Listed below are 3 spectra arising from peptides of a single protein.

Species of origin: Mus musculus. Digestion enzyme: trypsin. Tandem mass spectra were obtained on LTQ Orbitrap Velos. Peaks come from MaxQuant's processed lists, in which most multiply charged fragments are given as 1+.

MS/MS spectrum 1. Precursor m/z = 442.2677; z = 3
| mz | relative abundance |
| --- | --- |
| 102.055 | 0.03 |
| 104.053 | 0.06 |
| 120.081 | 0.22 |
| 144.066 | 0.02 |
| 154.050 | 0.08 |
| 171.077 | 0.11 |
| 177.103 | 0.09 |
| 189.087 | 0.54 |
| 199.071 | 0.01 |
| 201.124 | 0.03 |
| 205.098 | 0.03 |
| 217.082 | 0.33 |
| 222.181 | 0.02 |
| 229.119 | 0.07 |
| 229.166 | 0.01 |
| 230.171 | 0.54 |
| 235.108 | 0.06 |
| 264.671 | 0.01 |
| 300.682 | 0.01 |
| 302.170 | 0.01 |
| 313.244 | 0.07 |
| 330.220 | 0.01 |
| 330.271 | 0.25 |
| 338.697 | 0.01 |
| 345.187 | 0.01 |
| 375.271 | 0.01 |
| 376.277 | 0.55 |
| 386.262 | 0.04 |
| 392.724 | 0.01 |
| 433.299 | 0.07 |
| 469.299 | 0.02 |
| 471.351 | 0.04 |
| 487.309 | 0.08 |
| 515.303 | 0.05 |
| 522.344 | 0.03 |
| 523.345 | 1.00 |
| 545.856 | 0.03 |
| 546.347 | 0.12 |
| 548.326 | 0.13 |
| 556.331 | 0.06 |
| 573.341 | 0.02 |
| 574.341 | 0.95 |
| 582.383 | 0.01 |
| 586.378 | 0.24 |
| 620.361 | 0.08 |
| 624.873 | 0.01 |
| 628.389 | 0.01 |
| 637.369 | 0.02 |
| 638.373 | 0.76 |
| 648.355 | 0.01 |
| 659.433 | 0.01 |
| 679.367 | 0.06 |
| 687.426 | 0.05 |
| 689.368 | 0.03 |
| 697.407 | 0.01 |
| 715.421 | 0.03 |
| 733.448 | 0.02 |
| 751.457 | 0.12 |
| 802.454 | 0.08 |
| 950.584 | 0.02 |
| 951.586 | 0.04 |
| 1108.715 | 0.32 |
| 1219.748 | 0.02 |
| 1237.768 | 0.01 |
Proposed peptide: SEK(+229.16)LDFK(+229.16)
Estimated confidence: almost certain, 99%
Alternative assignments: none found
Explained peaks: 376.277 = y1, 523.345 = y2, 638.373 = y3, 751.457 = y4, 1108.715 = y5, 1237.768 = y6, 217.082 = b2, 574.341 = b3, 687.426 = b4, 802.454 = b5, 620.361 = y3-H2O, 733.448 = y4-H2O, 545.856 = y5-H2O 2+, 1219.748 = y6-H2O, 199.071 = b2-H2O, 556.331 = b3-H2O, 392.724 = b5-H2O 2+, 189.087 = a2, 546.347 = a3, 659.433 = a4, 201.124 = internal-LD-CO, 229.119 = internal-LD, 469.299 = internal-EK(+229.16)-H2O, 471.351 = internal-K(+229.16)L, 487.309 = internal-EK(+229.16), 586.378 = internal-K(+229.16)LD, 715.421 = internal-EK(+229.16)LD, 102.055 = Imm-E, 120.081 = Imm-F, 230.171 = tag ion

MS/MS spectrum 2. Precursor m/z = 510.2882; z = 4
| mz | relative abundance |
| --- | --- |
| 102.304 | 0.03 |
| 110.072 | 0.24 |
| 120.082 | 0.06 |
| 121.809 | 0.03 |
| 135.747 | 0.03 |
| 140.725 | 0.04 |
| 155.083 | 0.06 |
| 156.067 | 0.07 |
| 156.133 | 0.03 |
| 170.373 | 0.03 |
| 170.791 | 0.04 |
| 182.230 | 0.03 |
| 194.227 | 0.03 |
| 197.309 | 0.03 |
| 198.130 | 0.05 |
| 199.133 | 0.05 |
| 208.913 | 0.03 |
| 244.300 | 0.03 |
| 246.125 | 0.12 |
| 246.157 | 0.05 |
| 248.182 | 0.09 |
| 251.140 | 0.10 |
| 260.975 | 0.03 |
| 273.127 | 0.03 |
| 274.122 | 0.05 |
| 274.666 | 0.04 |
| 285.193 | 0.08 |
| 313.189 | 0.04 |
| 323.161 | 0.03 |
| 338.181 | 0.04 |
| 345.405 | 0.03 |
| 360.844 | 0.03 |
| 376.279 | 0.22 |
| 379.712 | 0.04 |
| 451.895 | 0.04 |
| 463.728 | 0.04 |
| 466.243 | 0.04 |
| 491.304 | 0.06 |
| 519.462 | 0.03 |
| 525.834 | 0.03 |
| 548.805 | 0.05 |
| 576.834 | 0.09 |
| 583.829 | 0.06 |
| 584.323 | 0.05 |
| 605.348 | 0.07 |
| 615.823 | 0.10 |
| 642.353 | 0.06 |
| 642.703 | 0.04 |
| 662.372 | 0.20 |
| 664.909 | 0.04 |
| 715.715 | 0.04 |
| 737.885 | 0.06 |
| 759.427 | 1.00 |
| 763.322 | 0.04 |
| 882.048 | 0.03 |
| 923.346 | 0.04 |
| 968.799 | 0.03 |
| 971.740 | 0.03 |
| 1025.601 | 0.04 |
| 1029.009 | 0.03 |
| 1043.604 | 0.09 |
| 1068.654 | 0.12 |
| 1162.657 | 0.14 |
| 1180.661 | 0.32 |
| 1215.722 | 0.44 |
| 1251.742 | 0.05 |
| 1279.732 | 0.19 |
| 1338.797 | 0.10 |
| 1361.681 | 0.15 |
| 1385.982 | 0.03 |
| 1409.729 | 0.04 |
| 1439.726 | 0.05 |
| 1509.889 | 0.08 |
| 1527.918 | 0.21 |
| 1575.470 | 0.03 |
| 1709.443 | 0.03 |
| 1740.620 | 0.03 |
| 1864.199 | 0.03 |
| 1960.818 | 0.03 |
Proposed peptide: (+229.16)-IGSLDNITHVPGGGN(+0.98)K(+229.16)
Estimated confidence: almost certain, 99%
Alternative assignments: none found
Explained peaks: 376.279 = y1, 491.304 = y2, 246.157 = y2 2+, 274.666 = y3 2+, 605.348 = y4, 662.372 = y5, 759.427 = y6, 548.805 = y9 2+, 1043.604 = b8, 1180.661 = b9, 1279.732 = b10, 1025.601 = b8-H2O, 1162.657 = b9-H2O, 1251.742 = a10, 155.083 = internal-PG, 466.243 = internal-NITH, 110.072 = Imm-H

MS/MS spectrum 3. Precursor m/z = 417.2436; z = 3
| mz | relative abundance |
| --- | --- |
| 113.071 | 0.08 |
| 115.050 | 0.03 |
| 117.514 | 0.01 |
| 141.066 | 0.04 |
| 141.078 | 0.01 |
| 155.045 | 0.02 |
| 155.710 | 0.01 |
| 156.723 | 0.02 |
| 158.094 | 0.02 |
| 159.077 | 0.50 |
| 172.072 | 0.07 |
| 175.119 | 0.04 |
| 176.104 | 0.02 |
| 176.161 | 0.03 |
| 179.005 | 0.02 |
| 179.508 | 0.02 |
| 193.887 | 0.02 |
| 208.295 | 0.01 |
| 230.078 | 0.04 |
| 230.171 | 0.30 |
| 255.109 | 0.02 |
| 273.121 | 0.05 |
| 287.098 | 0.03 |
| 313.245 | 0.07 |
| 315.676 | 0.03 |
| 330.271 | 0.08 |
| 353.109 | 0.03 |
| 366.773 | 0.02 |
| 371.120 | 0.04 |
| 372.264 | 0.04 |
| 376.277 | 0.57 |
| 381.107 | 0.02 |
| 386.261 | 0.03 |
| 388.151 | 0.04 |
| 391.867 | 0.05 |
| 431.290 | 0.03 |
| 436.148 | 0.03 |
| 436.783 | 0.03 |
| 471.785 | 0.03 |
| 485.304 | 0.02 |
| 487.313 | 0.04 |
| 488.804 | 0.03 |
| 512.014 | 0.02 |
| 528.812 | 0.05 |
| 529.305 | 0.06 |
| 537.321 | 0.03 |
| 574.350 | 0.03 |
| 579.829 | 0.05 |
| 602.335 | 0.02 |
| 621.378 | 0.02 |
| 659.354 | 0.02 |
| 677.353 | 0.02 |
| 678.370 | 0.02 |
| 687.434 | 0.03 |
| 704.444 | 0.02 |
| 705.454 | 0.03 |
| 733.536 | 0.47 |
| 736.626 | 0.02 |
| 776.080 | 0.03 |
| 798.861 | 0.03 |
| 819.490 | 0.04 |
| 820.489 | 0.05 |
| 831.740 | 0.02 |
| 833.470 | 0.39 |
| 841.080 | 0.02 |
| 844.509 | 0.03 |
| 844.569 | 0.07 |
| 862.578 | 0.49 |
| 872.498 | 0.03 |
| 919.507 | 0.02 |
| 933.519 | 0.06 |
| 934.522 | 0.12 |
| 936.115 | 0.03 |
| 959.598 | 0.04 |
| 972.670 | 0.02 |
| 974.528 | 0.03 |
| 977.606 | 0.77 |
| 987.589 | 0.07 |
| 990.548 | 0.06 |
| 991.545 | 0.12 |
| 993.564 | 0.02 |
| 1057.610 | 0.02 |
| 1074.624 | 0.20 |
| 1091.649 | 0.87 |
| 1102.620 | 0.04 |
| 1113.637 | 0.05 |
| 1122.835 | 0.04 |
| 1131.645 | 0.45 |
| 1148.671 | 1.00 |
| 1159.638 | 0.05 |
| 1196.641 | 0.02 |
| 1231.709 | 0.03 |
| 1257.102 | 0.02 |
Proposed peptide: TGNDEK(+229.16)K(+229.16)
Estimated confidence: almost certain, 98%
Alternative assignments: none found
Explained peaks: 376.277 = y1, 733.536 = y2, 862.578 = y3, 977.606 = y4, 1091.649 = y5, 1148.671 = y6, 159.077 = b2, 273.121 = b3, 388.151 = b4, 844.569 = y3-H2O, 959.598 = y4-H2O, 1074.624 = y5-NH3, 537.321 = y5-H2O 2+, 1131.645 = y6-NH3, 141.066 = b2-H2O, 255.109 = b3-H2O, 371.120 = b4-NH3, 172.072 = internal-GN, 230.078 = internal-ND, 287.098 = internal-GND, 487.313 = internal-EK(+229.16), 602.335 = internal-DEK(+229.16), 230.171 = tag ion

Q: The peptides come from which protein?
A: Microtubule-associated protein tau (Mapt, P10637).

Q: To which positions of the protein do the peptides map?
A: TGNDEKK (359-365), SEKLDFK (633-639), IGSLDNITHVPGGGNK (646-661).

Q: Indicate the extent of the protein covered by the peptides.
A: covered=30; length=733 residues; coverage=4%